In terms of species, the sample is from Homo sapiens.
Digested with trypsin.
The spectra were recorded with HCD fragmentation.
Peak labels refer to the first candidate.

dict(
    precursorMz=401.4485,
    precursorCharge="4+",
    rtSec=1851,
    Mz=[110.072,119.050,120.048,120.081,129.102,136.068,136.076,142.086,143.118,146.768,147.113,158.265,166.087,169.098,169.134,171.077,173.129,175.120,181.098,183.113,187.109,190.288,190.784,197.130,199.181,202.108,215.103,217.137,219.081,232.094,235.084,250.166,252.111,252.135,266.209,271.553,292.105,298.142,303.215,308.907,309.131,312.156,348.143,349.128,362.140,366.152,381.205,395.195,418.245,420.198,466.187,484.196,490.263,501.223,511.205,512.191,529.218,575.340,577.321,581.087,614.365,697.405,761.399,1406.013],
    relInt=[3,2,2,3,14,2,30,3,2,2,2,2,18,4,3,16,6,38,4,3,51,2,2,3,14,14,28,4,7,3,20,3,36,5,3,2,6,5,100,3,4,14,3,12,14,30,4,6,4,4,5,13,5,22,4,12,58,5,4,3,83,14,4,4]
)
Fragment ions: y1+ (175.120), y2+ (303.215), y3+ (418.245), y5+ (614.365), y6+ (761.399), y6++ (381.205), b2+ (252.111), b3+ (309.131), b4+ (366.152), b5+ (529.218), y6-CH4SO+ (697.405), b2-NH3+ (235.084), b3-NH3+ (292.105), b4-H2O+ (348.143), b4-NH3+ (349.128), b5-H2O+ (511.205), b5-NH3+ (512.191), a5+ (501.223), internal PV-CO (169.134), internal VD-CO (187.109), internal PV (197.130), internal VD (215.103), internal PVD (312.156), internal DVM[Oxidation] (362.140), immonium H (110.072), immonium Y (136.076)
Interpretation: NHGGYVDVM[Oxidation]PVDKR
Confidence: 0.99
Calculated monoisotopic mass: 1601.7620 Da; Explained intensity: 75%; Bond coverage: 9 of 13; Protein match: Cysteine-rich secretory protein LCCL domain-containing 1 (CRISPLD1, Q9H336); Residues: 456-469; Measured neutral mass: 1601.765 Da